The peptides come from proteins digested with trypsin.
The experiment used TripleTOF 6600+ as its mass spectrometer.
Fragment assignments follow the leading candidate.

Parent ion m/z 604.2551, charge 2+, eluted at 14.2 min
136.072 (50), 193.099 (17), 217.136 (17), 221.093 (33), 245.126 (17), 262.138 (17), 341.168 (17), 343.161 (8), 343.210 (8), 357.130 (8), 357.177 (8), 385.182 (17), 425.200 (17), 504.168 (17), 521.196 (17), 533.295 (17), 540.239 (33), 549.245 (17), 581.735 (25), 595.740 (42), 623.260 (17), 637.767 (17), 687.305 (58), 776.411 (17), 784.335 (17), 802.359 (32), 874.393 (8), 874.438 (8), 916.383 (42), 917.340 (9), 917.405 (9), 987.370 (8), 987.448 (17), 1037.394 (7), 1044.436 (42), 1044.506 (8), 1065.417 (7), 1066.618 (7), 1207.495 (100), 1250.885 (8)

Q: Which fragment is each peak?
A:
193.099  a2
221.093  b2
245.126  y2-NH3
504.168  b5-NH3
521.196  b5
540.239  y4
595.740  prec-NH3^2+
687.305  y5
784.335  y6-H2O
916.383  y7
1044.436  y9
1207.495  prec

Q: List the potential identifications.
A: YGANDFDYSR (0.99)

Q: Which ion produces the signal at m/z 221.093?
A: Ion b2 is the peak at m/z 221.093: the first 2 residues (YG), charge 1+.

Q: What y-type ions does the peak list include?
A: y4, y5, y7 and y9.